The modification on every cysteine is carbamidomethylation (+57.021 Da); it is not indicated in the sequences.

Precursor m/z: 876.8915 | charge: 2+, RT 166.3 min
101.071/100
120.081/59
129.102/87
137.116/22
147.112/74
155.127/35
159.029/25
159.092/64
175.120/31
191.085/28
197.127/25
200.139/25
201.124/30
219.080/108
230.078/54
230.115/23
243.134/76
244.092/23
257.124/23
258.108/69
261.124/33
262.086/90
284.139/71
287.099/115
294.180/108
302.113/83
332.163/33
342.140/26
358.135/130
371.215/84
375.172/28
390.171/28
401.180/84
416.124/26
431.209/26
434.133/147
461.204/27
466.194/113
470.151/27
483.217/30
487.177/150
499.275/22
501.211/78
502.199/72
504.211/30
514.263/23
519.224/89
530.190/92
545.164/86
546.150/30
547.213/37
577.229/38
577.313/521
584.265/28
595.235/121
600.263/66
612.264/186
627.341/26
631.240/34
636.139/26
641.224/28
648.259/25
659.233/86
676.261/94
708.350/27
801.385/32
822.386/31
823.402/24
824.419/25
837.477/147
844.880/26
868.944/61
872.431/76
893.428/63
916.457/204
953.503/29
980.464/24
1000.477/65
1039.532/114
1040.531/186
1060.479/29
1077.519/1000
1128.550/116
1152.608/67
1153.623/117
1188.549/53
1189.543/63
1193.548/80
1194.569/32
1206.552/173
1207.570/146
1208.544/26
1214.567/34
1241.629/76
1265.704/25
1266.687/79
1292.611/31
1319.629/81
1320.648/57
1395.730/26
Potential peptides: {"GDNM(+15.99)LEPSANMPWFK": "high, 99%"}
PTMs: oxidation on M4 | Mass error: +2.1 ppm | Measured neutral mass: 1751.768 Da
Peak annotations: {"immonium F": 120.081, "y1-H2O": 129.102, "y1": 147.112, "immonium W": 159.092, "b3": 287.099, "y2": 294.180, "internal M(+15.99)LE": 390.171, "b4-H2O": 416.124, "internal PWF": 431.209, "b4": 434.133, "b5-CH4SO": 483.217, "internal PSANM": 501.211, "internal NM(+15.99)LE": 504.211, "a5": 519.224, "b5-NH3": 530.190, "b5": 547.213, "y4": 577.313, "b6-CH4SO": 612.264, "a6": 648.259, "b6-NH3": 659.233, "b6": 676.261, "y5": 708.350, "y6": 822.386, "y7": 893.428, "y8": 980.464, "y9-NH3": 1060.479, "y9": 1077.519, "y10-H2O": 1188.549, "y10-NH3": 1189.543, "y10": 1206.552, "y11": 1319.629}

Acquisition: Biological source: Homo sapiens. Ion dissociation was performed by HCD.